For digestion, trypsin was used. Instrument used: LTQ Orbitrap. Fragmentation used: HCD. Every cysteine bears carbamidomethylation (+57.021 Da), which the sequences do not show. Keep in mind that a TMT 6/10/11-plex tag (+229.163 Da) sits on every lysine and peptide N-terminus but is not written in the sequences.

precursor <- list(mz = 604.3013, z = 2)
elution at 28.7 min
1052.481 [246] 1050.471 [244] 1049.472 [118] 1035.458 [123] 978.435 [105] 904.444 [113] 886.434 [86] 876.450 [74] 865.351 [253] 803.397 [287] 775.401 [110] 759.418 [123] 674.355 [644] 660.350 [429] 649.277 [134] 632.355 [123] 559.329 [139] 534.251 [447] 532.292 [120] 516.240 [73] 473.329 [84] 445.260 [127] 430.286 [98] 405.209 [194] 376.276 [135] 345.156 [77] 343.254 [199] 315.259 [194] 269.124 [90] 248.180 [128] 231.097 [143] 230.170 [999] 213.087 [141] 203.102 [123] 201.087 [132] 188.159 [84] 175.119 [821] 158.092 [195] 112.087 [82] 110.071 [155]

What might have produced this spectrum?
- ISEDETER (0.99)

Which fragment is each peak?
175.119	y1
405.209	y3
534.251	y4
649.277	y5
865.351	y7
343.254	b1
430.286	b2
559.329	b3
674.355	b4
803.397	b5
904.444	b6
158.092	y1-NH3
516.240	y4-H2O
886.434	b6-H2O
315.259	a1
775.401	a5
876.450	a6
203.102	int. ET-CO
213.087	int. ET-H2O
231.097	int. ET
112.087	Imm-R-NH3
230.170	cleaved tag

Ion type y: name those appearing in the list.
y1, y3, y4, y5 and y7.

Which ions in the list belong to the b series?
b1, b2, b3, b4, b5 and b6.

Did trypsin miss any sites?
None were missed.

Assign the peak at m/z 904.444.
The peak at m/z 904.444 is the ion b6, which here means the first 6 residues (ISEDET), charge 1+.